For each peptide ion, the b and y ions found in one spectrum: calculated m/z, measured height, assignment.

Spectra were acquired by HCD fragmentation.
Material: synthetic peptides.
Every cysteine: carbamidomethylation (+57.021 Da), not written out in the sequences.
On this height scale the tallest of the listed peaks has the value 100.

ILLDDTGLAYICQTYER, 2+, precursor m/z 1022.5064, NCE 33
175.119 (35) <y1>
227.175 (58) <b2>
304.162 (5) <y2>
340.259 (4) <b3>
467.225 (8) <y3>
568.273 (9) <y4>
570.313 (3) <b5>
696.331 (10) <y5>
728.383 (9) <b7>
856.362 (47) <y6>
969.446 (50) <y7>
1132.509 (86) <y8>
1203.546 (100) <y9>
1316.630 (22) <y10>
1373.652 (61) <y11>
1474.699 (28) <y12>
1589.726 (19) <y13>
1704.753 (22) <y14>
1817.837 (16) <y15>

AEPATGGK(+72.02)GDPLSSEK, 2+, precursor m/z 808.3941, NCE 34
147.113 (100) <y1>
201.087 (6) <b2>
276.155 (63) <y2>
298.140 (8) <b3>
369.177 (7) <b4>
527.246 (21) <b6>
563.304 (6) <y5>
584.267 (13) <b7>
956.432 (24) <b10>
1166.569 (42) <b12>
1340.633 (37) <b14>
1469.675 (38) <b15>

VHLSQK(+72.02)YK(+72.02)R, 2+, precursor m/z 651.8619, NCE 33
175.119 (11) <y1>
237.135 (63) <b2>
350.219 (22) <b3>
375.235 (2) <y2>
437.251 (2) <b4>
538.298 (5) <y3>
565.309 (1) <b5>
602.328 (34) <y8²⁺>
738.414 (9) <y4>
765.425 (1) <b6>
866.473 (11) <y5>
928.489 (1) <b7>
953.505 (73) <y6>
1066.589 (100) <y7>
1128.605 (1) <b8>
1203.648 (3) <y8>

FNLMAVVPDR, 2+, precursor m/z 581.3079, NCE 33
175.119 (65) <y1>
262.119 (97) <b2>
290.146 (2) <y2>
375.203 (25) <b3>
387.199 (31) <y3>
486.267 (28) <y4>
585.336 (45) <y5>
656.373 (100) <y6>
787.413 (87) <y7>
900.497 (39) <y8>
1014.540 (5) <y9>

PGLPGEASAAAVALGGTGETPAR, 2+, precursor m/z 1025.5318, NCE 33
155.081 (87) <b2>
175.119 (68) <y1>
268.166 (39) <b3>
343.209 (16) <y3>
365.218 (11) <b4>
444.257 (29) <y4>
551.282 (19) <b6>
622.320 (14) <b7>
630.321 (15) <y6>
731.368 (13) <y7>
788.390 (37) <y8>
845.411 (83) <y9>
891.953 (14) <y20²⁺>
922.463 (17) <b11>
958.495 (35) <y10>
1029.532 (100) <y11>
1128.601 (79) <y12>
1199.638 (50) <y13>
1270.675 (46) <y14>
1341.712 (19) <y15>
1428.744 (41) <y16>
1499.781 (19) <y17>
1782.898 (17) <y20>

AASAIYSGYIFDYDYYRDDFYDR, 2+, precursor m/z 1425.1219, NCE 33
143.081 (6) <b2>
175.119 (93) <y1>
230.114 (19) <b3>
290.146 (6) <y2>
301.151 (36) <b4>
414.235 (22) <b5>
453.209 (5) <y3>
600.278 (100) <y4>
715.305 (46) <y5>
721.352 (8) <b8>
795.828 (85) <y11²⁺>
830.332 (11) <y6>
853.342 (10) <y12²⁺>
884.415 (7) <b9>
983.418 (7) <y14²⁺>
1064.950 (6) <y15²⁺>
1218.508 (6) <y18²⁺>
1275.050 (6) <y19²⁺>
1312.559 (19) <y9>
1422.658 (5) <b13>
1590.650 (13) <y11>

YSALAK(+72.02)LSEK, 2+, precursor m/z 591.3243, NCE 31
147.113 (100) <y1>
251.103 (56) <b2>
322.140 (33) <b3>
363.187 (50) <y3>
430.758 (2) <y7²⁺>
466.277 (1) <y8²⁺>
476.271 (36) <y4>
676.388 (45) <y5>
706.377 (6) <b6>
747.425 (70) <y6>
860.509 (19) <y7>
931.546 (16) <y8>

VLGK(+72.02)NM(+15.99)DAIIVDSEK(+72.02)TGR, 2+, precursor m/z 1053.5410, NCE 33
175.119 (41) <y1>
213.160 (12) <b2>
232.140 (10) <y2>
333.188 (10) <y3>
470.297 (6) <b4>
533.304 (13) <y4>
662.347 (6) <y5>
749.379 (52) <y6>
761.875 (4) <y13²⁺>
846.403 (8) <b7>
864.406 (49) <y7>
917.440 (6) <b8>
963.474 (74) <y8>
1030.524 (4) <b9>
1076.558 (100) <y9>
1189.642 (50) <y10>
1260.679 (34) <y11>
1375.706 (30) <y12>
1522.742 (8) <y13>
1573.778 (13) <b14>
1636.785 (10) <y14>

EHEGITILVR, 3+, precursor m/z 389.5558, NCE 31
175.119 (34) <y1>
194.139 (13) <y3²⁺>
250.681 (5) <y4²⁺>
267.109 (24) <b2>
274.187 (44) <y2>
301.205 (3) <y5²⁺>
334.156 (1) <b6²⁺>
387.271 (100) <y3>
396.151 (8) <b3>
453.173 (16) <b4>
500.355 (35) <y4>
566.257 (33) <b5>
601.403 (14) <y5>
667.305 (26) <b6>
780.389 (6) <b7>
893.473 (1) <b8>